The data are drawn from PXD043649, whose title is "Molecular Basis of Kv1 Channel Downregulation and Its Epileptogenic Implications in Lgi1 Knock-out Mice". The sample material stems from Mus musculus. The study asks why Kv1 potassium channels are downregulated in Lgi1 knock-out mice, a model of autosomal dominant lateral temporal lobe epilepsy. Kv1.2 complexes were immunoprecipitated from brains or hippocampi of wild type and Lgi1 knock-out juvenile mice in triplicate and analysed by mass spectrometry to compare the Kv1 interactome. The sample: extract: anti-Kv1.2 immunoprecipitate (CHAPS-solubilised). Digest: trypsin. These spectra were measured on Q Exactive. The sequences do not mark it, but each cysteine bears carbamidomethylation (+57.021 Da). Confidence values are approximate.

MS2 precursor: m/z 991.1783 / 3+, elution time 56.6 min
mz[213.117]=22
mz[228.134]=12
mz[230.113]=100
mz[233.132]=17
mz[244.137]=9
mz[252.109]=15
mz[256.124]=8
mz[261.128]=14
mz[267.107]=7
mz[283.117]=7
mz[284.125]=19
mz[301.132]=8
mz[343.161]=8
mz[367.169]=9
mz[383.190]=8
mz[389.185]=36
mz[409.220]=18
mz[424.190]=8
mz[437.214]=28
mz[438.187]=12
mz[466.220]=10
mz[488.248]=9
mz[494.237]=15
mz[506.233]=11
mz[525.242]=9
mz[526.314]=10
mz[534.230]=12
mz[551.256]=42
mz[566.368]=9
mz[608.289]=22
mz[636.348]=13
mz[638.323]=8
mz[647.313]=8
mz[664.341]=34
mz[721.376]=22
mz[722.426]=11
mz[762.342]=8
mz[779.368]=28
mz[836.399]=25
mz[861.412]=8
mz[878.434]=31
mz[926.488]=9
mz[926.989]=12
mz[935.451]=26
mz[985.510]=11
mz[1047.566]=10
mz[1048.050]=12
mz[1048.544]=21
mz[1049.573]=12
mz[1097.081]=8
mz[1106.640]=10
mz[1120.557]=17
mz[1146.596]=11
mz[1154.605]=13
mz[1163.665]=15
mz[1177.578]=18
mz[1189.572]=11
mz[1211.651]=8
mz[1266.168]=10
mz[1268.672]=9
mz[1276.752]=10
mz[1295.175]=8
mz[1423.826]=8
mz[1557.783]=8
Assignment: none found